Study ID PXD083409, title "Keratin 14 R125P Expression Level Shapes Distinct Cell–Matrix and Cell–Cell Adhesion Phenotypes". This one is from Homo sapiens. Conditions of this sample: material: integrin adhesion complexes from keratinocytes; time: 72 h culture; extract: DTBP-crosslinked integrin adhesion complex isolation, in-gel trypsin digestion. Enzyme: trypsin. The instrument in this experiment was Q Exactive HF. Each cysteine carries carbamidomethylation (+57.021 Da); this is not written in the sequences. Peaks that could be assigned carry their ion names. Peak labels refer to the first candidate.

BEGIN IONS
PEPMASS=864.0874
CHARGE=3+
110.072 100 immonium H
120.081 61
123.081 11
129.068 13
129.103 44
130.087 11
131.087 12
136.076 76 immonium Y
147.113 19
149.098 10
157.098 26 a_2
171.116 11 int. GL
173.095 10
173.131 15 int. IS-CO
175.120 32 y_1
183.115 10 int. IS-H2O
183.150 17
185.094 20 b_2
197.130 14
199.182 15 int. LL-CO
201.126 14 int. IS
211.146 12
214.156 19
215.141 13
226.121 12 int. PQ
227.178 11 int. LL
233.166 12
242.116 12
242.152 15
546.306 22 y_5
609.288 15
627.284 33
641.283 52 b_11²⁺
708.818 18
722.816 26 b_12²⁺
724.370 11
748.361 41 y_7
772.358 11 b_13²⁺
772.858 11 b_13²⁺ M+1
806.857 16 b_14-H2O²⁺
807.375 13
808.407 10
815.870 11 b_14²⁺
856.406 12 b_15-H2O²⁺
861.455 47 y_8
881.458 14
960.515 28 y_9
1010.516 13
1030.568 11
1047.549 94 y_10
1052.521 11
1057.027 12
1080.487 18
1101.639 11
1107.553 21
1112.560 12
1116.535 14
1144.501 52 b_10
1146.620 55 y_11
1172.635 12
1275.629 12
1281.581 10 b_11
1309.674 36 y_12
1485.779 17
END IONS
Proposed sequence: SPQTYM[Oxidation]DGLLHYVSVISDNSGLR with a sodium ion in place of a proton (+21.982 Da); the site is not settled, probability 0.40